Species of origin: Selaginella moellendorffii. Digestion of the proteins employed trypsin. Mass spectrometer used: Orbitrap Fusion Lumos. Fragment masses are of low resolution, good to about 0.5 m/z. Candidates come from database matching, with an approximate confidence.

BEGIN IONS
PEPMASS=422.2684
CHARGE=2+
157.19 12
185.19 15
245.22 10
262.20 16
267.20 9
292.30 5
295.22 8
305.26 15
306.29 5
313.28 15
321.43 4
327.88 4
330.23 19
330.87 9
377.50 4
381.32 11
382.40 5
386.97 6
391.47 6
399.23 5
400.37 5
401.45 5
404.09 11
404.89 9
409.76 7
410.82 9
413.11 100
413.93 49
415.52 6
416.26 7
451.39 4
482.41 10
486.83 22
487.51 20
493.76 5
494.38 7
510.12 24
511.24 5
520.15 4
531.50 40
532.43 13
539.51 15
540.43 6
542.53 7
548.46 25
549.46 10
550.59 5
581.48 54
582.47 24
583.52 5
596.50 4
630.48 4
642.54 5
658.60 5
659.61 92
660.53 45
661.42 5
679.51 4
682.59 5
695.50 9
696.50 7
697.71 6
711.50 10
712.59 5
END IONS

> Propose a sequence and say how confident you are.
1. ALQLLGTK (98%)

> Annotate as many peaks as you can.
a_2 = 157.19 | b_2 = 185.19 | b_3-H2O = 295.22 | y_3 = 305.26 | b_3 = 313.28 | y_6^2 = 330.23 | y_4-H2O = 400.37 | prec-H2O^2 = 413.11 | y_5 = 531.50 | y_5 M+1 = 532.43 | b_5 = 539.51 | b_5 M+1 = 540.43 | b_6 = 596.50 | y_6-NH3 = 642.54 | y_6 = 659.61 | y_6 M+1 = 660.53 | b_7-H2O = 679.51

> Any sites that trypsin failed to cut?
There are none.

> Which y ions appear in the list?
y3, y5 and y6.